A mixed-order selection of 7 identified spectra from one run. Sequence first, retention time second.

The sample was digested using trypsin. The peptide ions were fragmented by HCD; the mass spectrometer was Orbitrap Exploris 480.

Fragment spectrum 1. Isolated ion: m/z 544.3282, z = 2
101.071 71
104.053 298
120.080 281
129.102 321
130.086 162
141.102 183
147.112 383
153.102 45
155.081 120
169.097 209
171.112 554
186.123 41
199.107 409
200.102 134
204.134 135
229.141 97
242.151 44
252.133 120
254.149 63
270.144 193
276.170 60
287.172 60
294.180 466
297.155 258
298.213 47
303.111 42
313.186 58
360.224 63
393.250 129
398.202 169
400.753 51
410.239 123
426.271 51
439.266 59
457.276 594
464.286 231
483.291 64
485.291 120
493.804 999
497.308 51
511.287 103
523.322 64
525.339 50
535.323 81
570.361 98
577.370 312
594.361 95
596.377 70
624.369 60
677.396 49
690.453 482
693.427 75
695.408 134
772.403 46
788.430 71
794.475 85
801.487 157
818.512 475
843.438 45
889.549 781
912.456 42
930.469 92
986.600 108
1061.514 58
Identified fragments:
y1 +K: 147.112
y2 +F: 294.180
y3 +V: 393.250
y4 +A: 464.286
y5 +I: 577.370
y6 +I: 690.453
y7 +Q: 818.512
y8 +A: 889.549
y9 +P: 986.600
y9²⁺: 493.804
b2 +TP: 199.107
b3 +A: 270.144
b4 +Q: 398.202
b5 +I: 511.287
b6 +I: 624.369
b7 +A: 695.408
b8 +V: 794.475
y1-H2O: 129.102
y1-NH3: 130.086
y2-H2O: 276.170
y7-NH3: 801.487
y9-NH3²⁺: 485.291
b3-H2O: 252.133
b7-H2O: 677.396
a2: 171.112
a3: 242.151
a5: 483.291
a6: 596.377
precursor-H2O²⁺: 535.323
PA-CO internal: 141.102
PA internal: 169.097
AQ internal: 200.102
PAQ internal: 297.155
IIA internal: 298.213
AQI internal: 313.186
PAQI internal: 410.239
AQII internal: 426.271
PAQII internal: 523.322
PAQIIA internal: 594.361
immonium Q: 101.071
immonium F: 120.080
Match: TPAQIIAVFK
Confidence: 99%
Alternative assignments: none close
tR = 96.8 min

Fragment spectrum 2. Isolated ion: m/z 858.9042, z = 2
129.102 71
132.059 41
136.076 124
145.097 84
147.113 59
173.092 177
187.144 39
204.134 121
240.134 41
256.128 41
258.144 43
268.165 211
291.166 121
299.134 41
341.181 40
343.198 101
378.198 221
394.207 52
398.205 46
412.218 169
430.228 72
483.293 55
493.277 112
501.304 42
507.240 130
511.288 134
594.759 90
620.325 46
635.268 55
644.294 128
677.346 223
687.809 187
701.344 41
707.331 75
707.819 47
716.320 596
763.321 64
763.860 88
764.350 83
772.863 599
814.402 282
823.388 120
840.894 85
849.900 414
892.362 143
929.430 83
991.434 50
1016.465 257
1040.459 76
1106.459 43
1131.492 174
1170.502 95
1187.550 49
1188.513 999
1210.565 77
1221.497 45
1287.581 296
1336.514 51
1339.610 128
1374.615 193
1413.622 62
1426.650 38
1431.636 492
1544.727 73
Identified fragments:
y1 +K: 147.113
y2 +G: 204.134
y3 +S: 291.166
y4 +S: 378.198
y5 +E: 507.240
y6 +L: 620.325
y7 +G: 677.346
y8 +H: 814.402
y9 +D: 929.430
y10 +S: 1016.465
y11 +N[Deamidated]: 1131.492
y12 +G: 1188.513
y12²⁺: 594.759
y13 +V: 1287.581
y13²⁺: 644.294
y14 +S: 1374.615
y14²⁺: 687.809
y15 +G: 1431.636
y15²⁺: 716.320
y16 +I: 1544.727
y16²⁺: 772.863
y17²⁺ +T: 823.388
b2 +AT: 173.092
b4 +IG: 343.198
b5 +S: 430.228
b8 +VGN[Deamidated]: 701.344
b11 +SDH: 1040.459
b13 +GL: 1210.565
b14 +E: 1339.610
b15 +S: 1426.650
y1-H2O: 129.102
y12-H2O: 1170.502
y15-H2O: 1413.622
y16-H2O²⁺: 763.860
y16-NH3²⁺: 764.350
b3-H2O: 268.165
b5-H2O: 412.218
b6-H2O: 511.288
a2: 145.097
precursor-H2O²⁺: 849.900
IGS-H2O internal: 240.134
IGS internal: 258.144
Match: ATIGSVGN[Deamidated]SDHGLESSGK
Confidence: 99%
Alternative assignments: none close
tR = 43.1 min

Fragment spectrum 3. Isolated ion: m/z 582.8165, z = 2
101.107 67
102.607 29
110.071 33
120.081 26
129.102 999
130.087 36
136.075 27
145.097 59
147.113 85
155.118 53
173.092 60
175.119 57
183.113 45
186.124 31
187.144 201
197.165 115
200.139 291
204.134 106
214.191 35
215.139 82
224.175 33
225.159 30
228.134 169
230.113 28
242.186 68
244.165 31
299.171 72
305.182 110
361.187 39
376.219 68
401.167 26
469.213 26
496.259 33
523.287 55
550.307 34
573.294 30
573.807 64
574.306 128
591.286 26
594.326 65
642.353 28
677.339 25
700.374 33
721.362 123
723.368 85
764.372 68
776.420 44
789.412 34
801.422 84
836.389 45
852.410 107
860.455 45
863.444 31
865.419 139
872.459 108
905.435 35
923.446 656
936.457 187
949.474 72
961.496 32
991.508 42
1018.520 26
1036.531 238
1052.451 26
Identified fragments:
y1 +K: 147.113
y2 +G: 204.134
y3 +T: 305.182
y4 +A: 376.219
y5 +F: 523.287
y6 +A: 594.326
y7 +E: 723.368
y8 +E: 852.410
y9 +A: 923.446
y10 +I: 1036.531
b2 +KI: 242.186
b7: 789.412
b8 +A: 860.455
b9 +T: 961.496
b10 +G: 1018.520
y1-H2O: 129.102
y1-NH3: 130.087
y2-H2O: 186.124
y9-H2O: 905.435
b2-H2O: 224.175
b2-NH3: 225.159
a1: 101.107
a2: 214.191
precursor-H2O²⁺: 573.807
precursor-NH3²⁺: 574.306
ATG internal: 230.113
AEEA internal: 401.167
immonium F: 120.081
Match: KIAEEAFATGK
Confidence: 99%
Alternative assignments: none close
tR = 40.7 min

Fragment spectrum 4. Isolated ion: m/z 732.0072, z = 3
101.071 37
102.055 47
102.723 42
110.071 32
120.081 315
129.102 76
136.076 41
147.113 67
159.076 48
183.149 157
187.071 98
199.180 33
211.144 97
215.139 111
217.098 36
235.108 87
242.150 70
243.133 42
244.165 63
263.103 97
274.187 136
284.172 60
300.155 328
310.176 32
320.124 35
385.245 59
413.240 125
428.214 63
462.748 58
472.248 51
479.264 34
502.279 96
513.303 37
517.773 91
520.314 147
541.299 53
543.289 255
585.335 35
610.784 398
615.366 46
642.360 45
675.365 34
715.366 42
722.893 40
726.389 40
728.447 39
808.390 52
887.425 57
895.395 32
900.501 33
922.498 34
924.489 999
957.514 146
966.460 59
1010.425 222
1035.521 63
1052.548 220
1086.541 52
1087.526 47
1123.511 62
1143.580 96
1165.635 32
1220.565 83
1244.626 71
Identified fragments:
y1 +K: 147.113
y2 +H: 284.172
y4 +FA: 502.279
y5 +I: 615.366
y6 +L: 728.447
y8 +GD: 900.501
y9 +G: 957.514
y9²⁺: 479.264
y11 +GE: 1143.580
y12 +T: 1244.626
y14²⁺ +GQ: 715.366
y16²⁺ +GE: 808.390
y18²⁺ +GT: 887.425
y20²⁺ +GT: 966.460
b2 +FN[Deamidated]: 263.103
b3 +G: 320.124
y1-H2O: 129.102
y4-NH3²⁺: 243.133
y7-H2O²⁺: 413.240
a2: 235.108
immonium Q: 101.071
immonium E: 102.055
immonium H: 110.071
immonium F: 120.081
Match: FN[Deamidated]GTGTGEGQTGEGGDLIFAHK
Confidence: 98%
Alternative assignments: none close
tR = 63.4 min

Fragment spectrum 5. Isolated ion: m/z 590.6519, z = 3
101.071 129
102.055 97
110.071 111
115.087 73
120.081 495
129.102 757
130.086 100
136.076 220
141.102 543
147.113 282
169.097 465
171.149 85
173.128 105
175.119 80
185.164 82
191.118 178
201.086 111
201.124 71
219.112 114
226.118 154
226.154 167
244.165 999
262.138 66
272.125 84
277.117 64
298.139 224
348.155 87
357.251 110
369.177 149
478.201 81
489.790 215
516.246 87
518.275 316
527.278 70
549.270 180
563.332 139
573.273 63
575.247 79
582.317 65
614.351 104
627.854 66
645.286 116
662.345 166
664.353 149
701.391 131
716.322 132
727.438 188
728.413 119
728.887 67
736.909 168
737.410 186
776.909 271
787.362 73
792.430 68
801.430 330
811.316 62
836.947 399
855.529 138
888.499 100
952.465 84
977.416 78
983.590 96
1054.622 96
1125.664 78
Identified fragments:
y1 +K: 147.113
y2 +P: 244.165
y3 +L: 357.251
y5 +QE: 614.351
y6 +L: 727.438
y7 +K: 855.529
y8 +Q: 983.590
y9 +A: 1054.622
y10 +A: 1125.664
y10²⁺: 563.332
y11²⁺ +E: 627.854
y12²⁺ +F: 701.391
y13²⁺ +A: 736.909
y14²⁺ +E: 801.430
y15²⁺ +A: 836.947
b2 +PA: 169.097
b3 +E: 298.139
b4 +A: 369.177
b5 +F: 516.246
b6 +E: 645.286
b7 +A: 716.322
b8 +A: 787.362
y1-H2O: 129.102
y1-NH3: 130.086
y2-H2O: 226.154
y14-H2O²⁺: 792.430
a2: 141.102
AF-CO internal: 191.118
AE internal: 201.086
AF internal: 219.112
AEA internal: 272.125
FE internal: 277.117
EAF internal: 348.155
immonium Q: 101.071
immonium E: 102.055
immonium F: 120.081
y13²⁺+i: 737.410
Match: PAEAFEAAQKLQELPK
Confidence: 99%
Alternative assignments: none close
tR = 66.3 min

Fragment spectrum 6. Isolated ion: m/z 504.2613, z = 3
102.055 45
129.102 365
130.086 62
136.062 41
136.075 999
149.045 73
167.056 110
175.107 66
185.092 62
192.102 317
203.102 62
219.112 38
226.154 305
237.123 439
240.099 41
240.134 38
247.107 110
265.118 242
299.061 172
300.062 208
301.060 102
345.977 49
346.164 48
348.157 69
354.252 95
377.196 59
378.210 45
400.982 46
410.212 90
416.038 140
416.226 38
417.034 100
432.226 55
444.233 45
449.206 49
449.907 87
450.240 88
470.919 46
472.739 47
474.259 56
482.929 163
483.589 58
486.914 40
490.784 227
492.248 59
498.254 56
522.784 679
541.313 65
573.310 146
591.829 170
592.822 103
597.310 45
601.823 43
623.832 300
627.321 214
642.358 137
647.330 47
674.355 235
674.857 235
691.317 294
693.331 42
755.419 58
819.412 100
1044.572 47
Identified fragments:
y6: 691.317
y6²⁺: 346.164
y7 +K: 819.412
y7²⁺: 410.212
y8²⁺ +K: 474.259
y9 +P: 1044.572
y9²⁺: 522.784
y10²⁺ +T: 573.310
y11²⁺ +T: 623.832
y11³⁺: 416.226
y12²⁺ +T: 674.355
y12³⁺: 449.907
b2 +YT: 265.118
y6-CH4SO: 627.321
y7-CH4SO: 755.419
y7-CH4SO²⁺: 378.210
y9-CH4SO²⁺: 490.784
y10-CH4SO²⁺: 541.313
y11-CH4SO²⁺: 591.829
y12-CH4SO²⁺: 642.358
b2-H2O: 247.107
b3-H2O: 348.157
b4-H2O: 449.206
a2: 237.123
precursor-CH4SO³⁺: 482.929
precursor-H2O³⁺: 498.254
TT-CO internal: 175.107
TT-H2O internal: 185.092
TT internal: 203.102
PK internal: 226.154
PKK internal: 354.252
immonium Y: 136.075
y12³⁺+i: 450.240
y12²⁺+i: 674.857
Match: YTTTPKKPNSAM[Oxidation]R
Confidence: 98%
Alternative assignments: none close
tR = 33.7 min

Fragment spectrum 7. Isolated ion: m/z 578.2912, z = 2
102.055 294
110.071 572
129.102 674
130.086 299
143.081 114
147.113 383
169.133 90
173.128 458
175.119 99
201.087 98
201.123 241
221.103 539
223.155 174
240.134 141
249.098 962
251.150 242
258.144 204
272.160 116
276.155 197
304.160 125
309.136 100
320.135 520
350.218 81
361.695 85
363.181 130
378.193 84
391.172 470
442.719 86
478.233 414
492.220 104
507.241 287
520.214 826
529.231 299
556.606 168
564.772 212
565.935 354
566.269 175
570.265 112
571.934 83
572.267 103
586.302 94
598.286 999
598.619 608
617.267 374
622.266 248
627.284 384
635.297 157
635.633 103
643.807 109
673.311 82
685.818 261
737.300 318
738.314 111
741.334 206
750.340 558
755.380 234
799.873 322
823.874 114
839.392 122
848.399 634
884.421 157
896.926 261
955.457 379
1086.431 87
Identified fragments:
y1 +R: 175.119
y2 +E: 304.160
y4 +HE: 570.265
y5 +G: 627.284
y6 +K: 755.380
y6²⁺: 378.193
y7 +E: 884.421
y7²⁺: 442.719
y8 +A: 955.457
y8²⁺: 478.233
b2 +SI: 201.123
b3 +A: 272.160
a2: 173.128
immonium E: 102.055
immonium H: 110.071
Match: SIAEKGHEER
Confidence: 99%
Alternative assignments: none close
tR = 34.5 min